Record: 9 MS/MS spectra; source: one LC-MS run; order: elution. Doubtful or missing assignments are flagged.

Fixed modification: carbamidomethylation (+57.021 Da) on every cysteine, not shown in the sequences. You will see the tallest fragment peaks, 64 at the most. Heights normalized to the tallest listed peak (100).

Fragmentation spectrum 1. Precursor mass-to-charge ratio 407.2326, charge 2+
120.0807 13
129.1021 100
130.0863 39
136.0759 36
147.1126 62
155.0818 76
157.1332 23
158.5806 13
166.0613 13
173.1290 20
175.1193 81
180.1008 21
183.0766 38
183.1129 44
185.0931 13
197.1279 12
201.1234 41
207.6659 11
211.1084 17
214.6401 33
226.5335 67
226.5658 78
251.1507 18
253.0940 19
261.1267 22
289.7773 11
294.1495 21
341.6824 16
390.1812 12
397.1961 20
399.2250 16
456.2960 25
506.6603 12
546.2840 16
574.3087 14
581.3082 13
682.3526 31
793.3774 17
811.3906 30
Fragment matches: no ion series assigned
Ranking: no peptide assigned
Precursor neutral mass: 812.451 Da

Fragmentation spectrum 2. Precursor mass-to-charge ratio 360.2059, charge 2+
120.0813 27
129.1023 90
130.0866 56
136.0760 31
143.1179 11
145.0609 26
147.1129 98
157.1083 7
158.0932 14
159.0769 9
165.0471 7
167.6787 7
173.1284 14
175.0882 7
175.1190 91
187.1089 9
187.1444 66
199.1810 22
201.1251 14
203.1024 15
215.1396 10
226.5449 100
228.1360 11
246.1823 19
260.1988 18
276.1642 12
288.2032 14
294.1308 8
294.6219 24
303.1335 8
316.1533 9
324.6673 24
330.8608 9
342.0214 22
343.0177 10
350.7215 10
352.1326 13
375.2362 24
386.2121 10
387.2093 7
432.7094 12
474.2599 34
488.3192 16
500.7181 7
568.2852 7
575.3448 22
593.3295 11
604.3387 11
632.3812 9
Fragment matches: y1 +R = 175.12; y2 +T = 276.16; y3 +V = 375.24; y4 +L = 488.32; y5 +S = 575.34; y6 +G = 632.38; b2 +SG = 145.06; y1-H2O = 157.11; y1-NH3 = 158.09
Ranking:
* SGSLVTR - 90%
Molecular formula: C29H54N10O11 | Precursor neutral mass: 718.397 Da | Stretches of unproven order: none

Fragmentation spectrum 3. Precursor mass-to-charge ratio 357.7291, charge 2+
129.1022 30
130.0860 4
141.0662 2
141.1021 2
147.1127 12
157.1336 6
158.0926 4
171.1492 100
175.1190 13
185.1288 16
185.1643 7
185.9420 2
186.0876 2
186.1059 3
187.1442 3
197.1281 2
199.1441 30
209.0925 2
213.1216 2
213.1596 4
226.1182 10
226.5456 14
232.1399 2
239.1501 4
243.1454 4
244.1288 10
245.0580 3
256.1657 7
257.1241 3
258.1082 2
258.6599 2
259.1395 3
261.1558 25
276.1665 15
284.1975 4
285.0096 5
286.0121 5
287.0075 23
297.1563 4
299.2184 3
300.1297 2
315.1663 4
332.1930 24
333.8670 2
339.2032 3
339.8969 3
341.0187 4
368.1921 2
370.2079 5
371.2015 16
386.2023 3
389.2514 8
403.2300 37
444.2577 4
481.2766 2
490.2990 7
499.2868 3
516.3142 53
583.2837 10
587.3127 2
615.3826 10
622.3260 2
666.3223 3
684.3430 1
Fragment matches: y1 +K = 147.11; y2 +N = 261.16; y3 +A = 332.19; y4 +A = 403.23; y5 +I = 516.31; y5^2+ = 258.66; y6 +V = 615.38; b2 +VV = 199.14; y1-H2O = 129.10; y1-NH3 = 130.09; y2-H2O = 243.15; y2-NH3 = 244.13; y3-NH3 = 315.17; y4-NH3 = 386.20; y5-NH3 = 499.29; a2 = 171.15; internal IA-CO = 157.13; internal AN-CO = 158.09; internal IA = 185.13; internal VI-CO = 185.16; internal AN = 186.09; internal VI = 213.16; internal IAA = 256.17; internal AAN = 257.12; internal VIA = 284.20; internal IAAN = 370.21
Ranking:
* VVIAANK - 95%
Molecular formula: C32H59N9O9 | Precursor neutral mass: 713.444 Da | Stretches of unproven order: none
Looks chimeric with: VRDPDTLTR (3+), giving y1 = 175.12; y2 = 276.17; b3 = 371.20; y3 = 389.25; y4 = 490.30; b5 = 583.28

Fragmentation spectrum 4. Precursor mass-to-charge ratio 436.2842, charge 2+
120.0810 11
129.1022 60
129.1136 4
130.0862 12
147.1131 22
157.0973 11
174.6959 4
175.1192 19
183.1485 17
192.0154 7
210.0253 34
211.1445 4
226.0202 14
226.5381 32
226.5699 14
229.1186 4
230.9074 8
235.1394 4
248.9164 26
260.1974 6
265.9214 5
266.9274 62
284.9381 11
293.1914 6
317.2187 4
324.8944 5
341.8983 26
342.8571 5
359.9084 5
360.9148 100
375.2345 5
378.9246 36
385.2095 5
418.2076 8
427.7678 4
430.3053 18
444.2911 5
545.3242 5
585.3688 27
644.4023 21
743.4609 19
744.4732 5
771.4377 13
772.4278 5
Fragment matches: y1 +K = 147.11; y2 +L = 260.20; y3 +G = 317.22; y4 +I = 430.31; y5 +D = 545.32; y6 +V = 644.40; y7 +V = 743.46; y1-H2O = 129.10; y1-NH3 = 130.09; b2-NH3 = 211.14; precursor-NH3^2+ = 427.77
Ranking:
* KVVDIGLK - 98%
Molecular formula: C40H74N10O11 | Precursor neutral mass: 870.554 Da | Stretches of unproven order: none

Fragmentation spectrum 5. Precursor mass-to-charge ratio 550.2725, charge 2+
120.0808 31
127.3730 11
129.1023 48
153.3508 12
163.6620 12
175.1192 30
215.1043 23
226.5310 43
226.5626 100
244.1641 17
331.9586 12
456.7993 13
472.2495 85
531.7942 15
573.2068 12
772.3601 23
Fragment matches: y1 +R = 175.12; y4 +PAE = 472.25; y7 +NAD = 772.36; b2 +VD = 215.10
Ranking:
* VDINADPAER - 90%
Molecular formula: C45H74N14O18 | Precursor neutral mass: 1098.530 Da | Stretches of unproven order: V1-D2, N4-D6, P7-E9

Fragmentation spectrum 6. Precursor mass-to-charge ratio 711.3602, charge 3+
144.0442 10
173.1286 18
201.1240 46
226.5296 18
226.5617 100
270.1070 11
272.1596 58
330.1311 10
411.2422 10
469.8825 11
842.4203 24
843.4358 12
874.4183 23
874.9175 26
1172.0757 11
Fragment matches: y16^2+ = 874.42; b2 +SL = 201.12; b3 +A = 272.16; y16-CH4SO^2+ = 842.42; a2 = 173.13; internal PGD = 270.11; y16^2+ isotope = 874.92
Ranking:
* SLALPGDVSNENDVKTM(ox)VAR - 60%
Precursor neutral mass: 2131.059 Da

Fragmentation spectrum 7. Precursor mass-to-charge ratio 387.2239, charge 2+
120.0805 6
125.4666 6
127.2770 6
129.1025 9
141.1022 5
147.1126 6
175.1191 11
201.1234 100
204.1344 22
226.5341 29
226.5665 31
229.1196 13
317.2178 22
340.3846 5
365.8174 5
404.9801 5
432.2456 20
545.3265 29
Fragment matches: y1 +K = 147.11; y2 +G = 204.13; y3 +L = 317.22; y4 +D = 432.25; y5 +I = 545.33; b2 +DI = 229.12; y1-H2O = 129.10; a2 = 201.12
Ranking:
* DIIDLGK - 90%
Molecular formula: C34H60N8O12 | Precursor neutral mass: 772.433 Da | Stretches of unproven order: D1-I2

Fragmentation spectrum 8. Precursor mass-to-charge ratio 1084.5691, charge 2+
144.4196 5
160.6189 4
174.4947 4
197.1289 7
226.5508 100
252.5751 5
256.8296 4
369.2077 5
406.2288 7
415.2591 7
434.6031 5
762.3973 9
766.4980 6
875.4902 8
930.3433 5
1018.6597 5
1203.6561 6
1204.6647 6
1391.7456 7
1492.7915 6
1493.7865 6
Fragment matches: no ion series assigned
Ranking: unidentified
Precursor neutral mass: 2167.124 Da

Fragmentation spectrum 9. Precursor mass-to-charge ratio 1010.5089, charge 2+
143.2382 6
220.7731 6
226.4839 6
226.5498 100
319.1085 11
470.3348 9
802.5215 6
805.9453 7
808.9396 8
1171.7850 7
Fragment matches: y4 = 470.33; b3 +GTC = 319.11
Ranking:
* GTCIVNEAMLSGESTPLLK - 60%
Precursor neutral mass: 2019.003 Da

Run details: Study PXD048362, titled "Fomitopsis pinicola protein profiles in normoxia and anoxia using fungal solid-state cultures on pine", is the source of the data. The sample is from Fomitopsis pinicola. The digest was prepared with trypsin. Acquired on Orbitrap Exploris 480.